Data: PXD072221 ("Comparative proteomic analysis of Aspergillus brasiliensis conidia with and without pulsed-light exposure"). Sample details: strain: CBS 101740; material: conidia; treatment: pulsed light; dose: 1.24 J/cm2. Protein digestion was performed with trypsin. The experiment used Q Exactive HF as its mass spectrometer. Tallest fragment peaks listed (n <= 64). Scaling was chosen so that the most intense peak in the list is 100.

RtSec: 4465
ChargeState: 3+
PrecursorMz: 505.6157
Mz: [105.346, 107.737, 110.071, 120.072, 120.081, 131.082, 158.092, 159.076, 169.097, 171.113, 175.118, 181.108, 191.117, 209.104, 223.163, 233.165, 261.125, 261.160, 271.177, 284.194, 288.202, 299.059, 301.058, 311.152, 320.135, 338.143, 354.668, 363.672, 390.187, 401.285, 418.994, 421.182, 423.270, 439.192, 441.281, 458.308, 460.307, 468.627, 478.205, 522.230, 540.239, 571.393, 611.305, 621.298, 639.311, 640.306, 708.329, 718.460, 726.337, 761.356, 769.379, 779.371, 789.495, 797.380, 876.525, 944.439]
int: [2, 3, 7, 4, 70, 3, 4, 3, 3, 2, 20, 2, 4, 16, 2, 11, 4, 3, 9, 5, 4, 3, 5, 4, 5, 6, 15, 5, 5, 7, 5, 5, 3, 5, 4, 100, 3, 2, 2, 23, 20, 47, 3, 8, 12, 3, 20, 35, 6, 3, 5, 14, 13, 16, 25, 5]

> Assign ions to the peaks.
175.118 [y1+ +R], 288.202 [y2+ +L], 401.285 [y3+ +L], 458.308 [y4+ +G], 571.393 [y5+ +L], 718.460 [y6+ +F], 789.495 [y7+ +A], 876.525 [y8+ +S], 209.104 [b2+ +HA], 338.143 [b3+ +E], 439.192 [b4+ +T], 540.239 [b5+ +T], 639.311 [b6+ +V], 726.337 [b7+ +S], 363.672 [b7++], 797.380 [b8+ +A], 944.439 [b9+ +F], 158.092 [y1-NH3+], 271.177 [y2-NH3+], 441.281 [y4-NH3+], 320.135 [b3-H2O+], 421.182 [b4-H2O+], 522.230 [b5-H2O+], 621.298 [b6-H2O+], 311.152 [b6-H2O++], 708.329 [b7-H2O+], 354.668 [b7-H2O++], 779.371 [b8-H2O+], 390.187 [b8-H2O++], 181.108 [a2+], 769.379 [a8+], 131.082 [internal-SA-CO], 159.076 [internal-SA], 171.113 [internal-LG], 233.165 [internal-FL-CO], 261.160 [internal-FL], 284.194 [internal-LGL], 110.071 [H immonium], 120.081 [F immonium]

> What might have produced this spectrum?
HAETTVSAFLGLLR
Confidence in the match: 0.99
Competing matches: nothing close

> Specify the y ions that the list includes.
y1, y2, y3, y4, y5, y6, y7 and y8.

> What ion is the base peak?
The peak at m/z 458.308 comes from y4+, that is, the last 4 residues (GLLR), charge 1+.

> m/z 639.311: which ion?
It is b6+ at m/z 639.311: the first 6 residues (HAETTV), charge 1+.

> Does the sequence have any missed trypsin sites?
None were missed.